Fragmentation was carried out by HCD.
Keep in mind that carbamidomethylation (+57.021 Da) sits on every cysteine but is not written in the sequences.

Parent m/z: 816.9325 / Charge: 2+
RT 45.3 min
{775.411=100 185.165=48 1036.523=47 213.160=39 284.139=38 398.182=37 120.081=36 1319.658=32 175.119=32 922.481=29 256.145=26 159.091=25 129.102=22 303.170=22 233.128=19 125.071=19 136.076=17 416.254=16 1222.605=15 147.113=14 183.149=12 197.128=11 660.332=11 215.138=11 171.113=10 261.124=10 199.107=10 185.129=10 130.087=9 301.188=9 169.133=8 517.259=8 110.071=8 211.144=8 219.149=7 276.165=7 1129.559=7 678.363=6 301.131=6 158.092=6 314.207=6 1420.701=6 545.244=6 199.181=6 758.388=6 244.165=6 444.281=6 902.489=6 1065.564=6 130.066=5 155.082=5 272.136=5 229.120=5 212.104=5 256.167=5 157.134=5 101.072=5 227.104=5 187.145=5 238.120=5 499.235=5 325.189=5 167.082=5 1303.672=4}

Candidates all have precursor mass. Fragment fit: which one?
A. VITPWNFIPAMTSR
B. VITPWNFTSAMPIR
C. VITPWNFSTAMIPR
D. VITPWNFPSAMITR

Selected: D, VITPWNFPSAMITR. b and y ions with a match: 10 for A, 10 for B, 10 for C and 12 for D.

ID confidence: near certain, 99%
Fragment annotation:
Imm-F: 120.081
y1-NH3: 158.092
Imm-W: 159.091
int TP-CO: 171.113
y1: 175.119
a2: 185.165
int IT-CO: 187.145
int IT-H2O: 197.128
int TP: 199.107
b2: 213.160
int IT: 215.138
int PW-CO: 256.145
y2: 276.165
int PW: 284.139
int WN: 301.131
b3: 314.207
int PWN: 398.182
y11++: 660.332
y6: 678.363
y7-NH3: 758.388
y7: 775.411
y8: 922.481
y9: 1036.523
y10: 1222.605
y11: 1319.658
y12: 1420.701